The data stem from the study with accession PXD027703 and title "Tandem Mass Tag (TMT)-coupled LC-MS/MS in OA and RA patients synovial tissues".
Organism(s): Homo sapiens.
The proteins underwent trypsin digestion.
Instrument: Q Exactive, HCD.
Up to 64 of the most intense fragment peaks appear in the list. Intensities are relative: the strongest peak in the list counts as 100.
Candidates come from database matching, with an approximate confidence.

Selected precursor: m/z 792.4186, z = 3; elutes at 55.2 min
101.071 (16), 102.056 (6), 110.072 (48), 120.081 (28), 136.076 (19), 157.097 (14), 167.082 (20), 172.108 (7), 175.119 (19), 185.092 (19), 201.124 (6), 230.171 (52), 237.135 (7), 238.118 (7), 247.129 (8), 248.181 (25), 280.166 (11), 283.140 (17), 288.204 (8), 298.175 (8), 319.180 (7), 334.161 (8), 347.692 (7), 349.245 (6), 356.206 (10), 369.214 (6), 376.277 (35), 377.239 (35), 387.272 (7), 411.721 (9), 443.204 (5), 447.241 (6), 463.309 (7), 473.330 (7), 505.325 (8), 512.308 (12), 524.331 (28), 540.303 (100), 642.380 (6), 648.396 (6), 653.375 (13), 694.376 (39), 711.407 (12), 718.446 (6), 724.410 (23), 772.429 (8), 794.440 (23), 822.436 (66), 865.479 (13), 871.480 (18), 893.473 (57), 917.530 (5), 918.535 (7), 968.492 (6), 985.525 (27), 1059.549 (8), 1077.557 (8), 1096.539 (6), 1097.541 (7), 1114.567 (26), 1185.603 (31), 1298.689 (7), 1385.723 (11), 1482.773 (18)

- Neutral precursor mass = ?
  Multiplying (m/z − 1.00728) by 3 gives a neutral mass of 2374.234 Da.

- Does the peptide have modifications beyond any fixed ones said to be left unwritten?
  Yes. Modification entry: a TMT 6/10/11-plex tag on the N-terminus.

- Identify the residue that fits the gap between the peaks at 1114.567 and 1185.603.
  The observed gap, 71.036, agrees with the residue mass of alanine (A), 71.037.

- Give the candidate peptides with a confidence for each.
  [TMT6plex]-FYPGQAPSLAENFAEHVLR (confident, 99%)

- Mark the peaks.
  - immonium Q, 101.071
- immonium E, 102.056
- immonium H, 110.072
- immonium F, 120.081
- immonium Y, 136.076
- internal-PS-CO, 157.097
- internal-PS-H2O, 167.082
- y1, 175.119
- internal-PS, 185.092
- internal-SL, 201.124
- cleaved tag, 230.171
- internal-HV, 237.135
- internal-PSL-H2O, 280.166
- internal-PGQ, 283.140
- y2, 288.204
- internal-PSL, 298.175
- a1, 349.245
- internal-APSL, 369.214
- b1, 377.239
- y3, 387.272
- a2, 512.308
- y4, 524.331
- b2, 540.303
- y5, 653.375
- b4, 694.376
- y6, 724.410
- a5, 794.440
- b5, 822.436
- a6, 865.479
- y7, 871.480
- b6, 893.473
- y8-NH3, 968.492
- y8, 985.525
- b8-H2O, 1059.549
- b8, 1077.557
- y9-NH3, 1097.541
- y9, 1114.567
- y10, 1185.603
- y11, 1298.689
- y12, 1385.723
- y13, 1482.773

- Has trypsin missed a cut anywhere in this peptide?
  No missed cleavages.

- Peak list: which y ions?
  y1, y2, y3, y4, y5, y6, y7, y8, y9, y10, y11, y12 and y13.